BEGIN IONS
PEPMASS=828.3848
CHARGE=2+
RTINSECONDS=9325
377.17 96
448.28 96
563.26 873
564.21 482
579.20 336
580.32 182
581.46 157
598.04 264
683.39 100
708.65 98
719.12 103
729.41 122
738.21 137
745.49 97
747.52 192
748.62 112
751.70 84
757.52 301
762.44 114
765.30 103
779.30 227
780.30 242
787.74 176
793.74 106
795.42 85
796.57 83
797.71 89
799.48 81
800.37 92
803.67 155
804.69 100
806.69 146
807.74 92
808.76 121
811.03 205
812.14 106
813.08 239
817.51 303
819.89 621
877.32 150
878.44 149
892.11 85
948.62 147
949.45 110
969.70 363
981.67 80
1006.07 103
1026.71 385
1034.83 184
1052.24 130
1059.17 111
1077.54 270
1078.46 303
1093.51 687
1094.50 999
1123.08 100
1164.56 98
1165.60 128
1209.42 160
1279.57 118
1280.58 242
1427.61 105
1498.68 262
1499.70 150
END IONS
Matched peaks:
| m/z | ion |
|---|---|
| 377.17 | b1 |
| 448.28 | b2 |
| 563.26 | b3 |
| 579.20 | y4 |
| 779.30 | y6 |
| 877.32 | b6 |
| 1077.54 | b8 |
| 1093.51 | y9 |
| 1164.56 | b9 |
| 1279.57 | y11 |
Ranked matches:
#1 (tmt)-FADANEAESWMR, very high, 99%
Modifications: a TMT 6/10/11-plex tag on the N-terminus
Elemental formula: C69[13C]4H107N18[15N]O23S
Theoretical neutral mass: 1654.7612 Da
Mass error: -3.7 ppm
Explained intensity: 23%
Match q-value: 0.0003
Precursor neutral mass: 1654.755 Da
Cleavage: one end was not made by the enzyme

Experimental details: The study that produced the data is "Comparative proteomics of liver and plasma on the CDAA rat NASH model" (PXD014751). The sample was taken from Rattus norvegicus. Digestion: trypsin. MS2 spectra: CID, acquired on Orbitrap Fusion Lumos. Fragment m/z values are accurate only to about 0.5.